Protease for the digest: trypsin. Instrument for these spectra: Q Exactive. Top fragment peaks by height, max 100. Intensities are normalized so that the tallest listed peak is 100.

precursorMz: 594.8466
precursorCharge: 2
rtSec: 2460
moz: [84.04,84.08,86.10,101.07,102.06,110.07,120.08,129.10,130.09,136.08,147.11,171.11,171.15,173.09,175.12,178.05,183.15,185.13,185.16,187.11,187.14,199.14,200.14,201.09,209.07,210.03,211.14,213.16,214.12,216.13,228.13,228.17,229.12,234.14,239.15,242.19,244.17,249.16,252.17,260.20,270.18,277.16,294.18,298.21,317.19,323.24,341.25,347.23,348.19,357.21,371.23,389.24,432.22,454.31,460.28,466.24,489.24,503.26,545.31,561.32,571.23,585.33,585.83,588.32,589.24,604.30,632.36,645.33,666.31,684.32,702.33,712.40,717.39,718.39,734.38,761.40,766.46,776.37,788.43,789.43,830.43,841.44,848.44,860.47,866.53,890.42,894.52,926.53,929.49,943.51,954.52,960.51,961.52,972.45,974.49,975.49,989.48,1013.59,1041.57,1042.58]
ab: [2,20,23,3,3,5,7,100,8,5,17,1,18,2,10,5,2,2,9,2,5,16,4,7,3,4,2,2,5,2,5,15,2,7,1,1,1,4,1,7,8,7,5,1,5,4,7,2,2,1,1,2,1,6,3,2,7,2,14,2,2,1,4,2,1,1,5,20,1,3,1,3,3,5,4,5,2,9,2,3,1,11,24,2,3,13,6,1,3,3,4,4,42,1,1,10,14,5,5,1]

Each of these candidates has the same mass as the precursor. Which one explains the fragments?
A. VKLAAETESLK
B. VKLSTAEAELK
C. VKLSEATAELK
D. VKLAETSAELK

Option: C; peptide: VKLSEATAELK.

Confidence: near certain, 99%
Ion assignments:
147.11: y1 +K
260.20: y2 +L
389.24: y3 +E
460.28: y4 +A
561.32: y5 +T
632.36: y6 +A
761.40: y7 +E
848.44: y8 +S
961.52: y9 +L
545.31: y10²⁺ +K
228.17: b2 +VK
341.25: b3 +L
929.49: b9
1042.58: b10 +L
129.10: y1-H2O
130.09: y1-NH3
242.19: y2-H2O
371.23: y3-H2O
830.43: y8-H2O
943.51: y9-H2O
211.14: b2-NH3
323.24: b3-H2O
712.40: b7-NH3
585.83: precursor-H2O²⁺
84.04: imm. E-H2O
84.08: imm. K-NH3
86.10: imm. L/I
102.06: imm. E
Likely co-fragmented peptide: LVDAALTAGAER [z=2] - y1 175.12, b2 213.16, y4 432.22, y5 503.26, y6 604.30, y7 717.39, y10 974.49